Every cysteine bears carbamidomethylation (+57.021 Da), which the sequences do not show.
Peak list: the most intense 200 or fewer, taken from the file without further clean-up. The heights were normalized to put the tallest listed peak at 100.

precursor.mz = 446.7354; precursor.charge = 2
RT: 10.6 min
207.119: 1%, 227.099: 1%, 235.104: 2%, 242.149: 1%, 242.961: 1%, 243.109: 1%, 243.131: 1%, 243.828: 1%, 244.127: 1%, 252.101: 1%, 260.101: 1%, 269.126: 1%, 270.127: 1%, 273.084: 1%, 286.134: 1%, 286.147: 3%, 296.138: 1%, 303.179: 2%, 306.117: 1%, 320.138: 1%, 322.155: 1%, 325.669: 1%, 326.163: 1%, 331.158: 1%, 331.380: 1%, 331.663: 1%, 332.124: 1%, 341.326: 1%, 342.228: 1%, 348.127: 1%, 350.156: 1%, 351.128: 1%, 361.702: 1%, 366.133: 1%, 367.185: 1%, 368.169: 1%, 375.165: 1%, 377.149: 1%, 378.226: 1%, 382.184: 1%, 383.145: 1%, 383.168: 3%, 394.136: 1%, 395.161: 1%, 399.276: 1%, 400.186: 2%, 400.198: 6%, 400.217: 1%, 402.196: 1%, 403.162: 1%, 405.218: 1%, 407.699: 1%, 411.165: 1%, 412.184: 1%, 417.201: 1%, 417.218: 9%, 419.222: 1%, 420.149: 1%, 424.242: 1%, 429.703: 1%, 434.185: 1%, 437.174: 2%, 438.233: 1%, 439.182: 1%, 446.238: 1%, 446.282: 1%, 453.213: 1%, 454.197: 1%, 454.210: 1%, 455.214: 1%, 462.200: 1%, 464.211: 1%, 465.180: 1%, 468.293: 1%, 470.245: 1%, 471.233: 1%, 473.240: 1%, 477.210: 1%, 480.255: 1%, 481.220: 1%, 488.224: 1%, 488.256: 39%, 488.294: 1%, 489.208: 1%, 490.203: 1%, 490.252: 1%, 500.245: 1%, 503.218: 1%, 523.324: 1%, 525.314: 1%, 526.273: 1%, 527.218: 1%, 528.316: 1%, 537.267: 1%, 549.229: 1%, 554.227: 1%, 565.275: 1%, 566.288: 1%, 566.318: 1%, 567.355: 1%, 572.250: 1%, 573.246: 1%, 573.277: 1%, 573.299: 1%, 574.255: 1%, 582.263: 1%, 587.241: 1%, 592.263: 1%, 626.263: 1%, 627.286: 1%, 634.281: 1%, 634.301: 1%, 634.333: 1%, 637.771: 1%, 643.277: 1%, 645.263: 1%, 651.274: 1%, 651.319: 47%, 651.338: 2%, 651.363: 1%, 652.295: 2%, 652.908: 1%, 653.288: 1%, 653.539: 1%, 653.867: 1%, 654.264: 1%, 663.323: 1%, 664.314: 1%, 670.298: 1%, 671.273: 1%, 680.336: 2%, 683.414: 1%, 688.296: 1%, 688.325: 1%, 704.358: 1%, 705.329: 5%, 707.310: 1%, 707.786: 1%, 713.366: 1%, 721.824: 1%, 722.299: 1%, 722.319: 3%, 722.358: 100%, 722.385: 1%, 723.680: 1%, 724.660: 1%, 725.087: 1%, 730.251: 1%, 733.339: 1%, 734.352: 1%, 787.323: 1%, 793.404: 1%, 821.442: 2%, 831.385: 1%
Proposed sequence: AVAYANQR
Reliability: 99%
Modifications: none; Calculated mass: 891.4563 Da; Bond coverage: 5 of 7; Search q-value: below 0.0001; Protein: ATP-dependent clp protease ATP-binding subunit ClpA (clpA, A0A0H3C9D6); Protein positions: 15-22; Organism: Caulobacter vibrioides; Measured neutral mass: 891.456 Da; Residues the ladder does not order: A1-V2, Q7-R8
Identified fragments: 303.18: y2+ +QR; 417.22: y3+ +N; 488.26: y4+ +A; 651.32: y5+ +Y; 326.16: y5++; 722.36: y6+ +A; 242.15: b3+ +AVA; 405.22: b4+ +Y; 286.15: y2-NH3+; 400.20: y3-NH3+; 470.25: y4-H2O+; 471.23: y4-NH3+; 634.30: y5-NH3+; 705.33: y6-NH3+; 243.11: int NQ; 477.21: int YANQ

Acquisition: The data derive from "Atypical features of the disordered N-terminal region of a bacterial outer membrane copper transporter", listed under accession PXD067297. Species sampled: Caulobacter vibrioides NA1000. Sample details: strain: NA1000; medium: PYE. Digest: trypsin. MS/MS acquired on timsTOF Pro.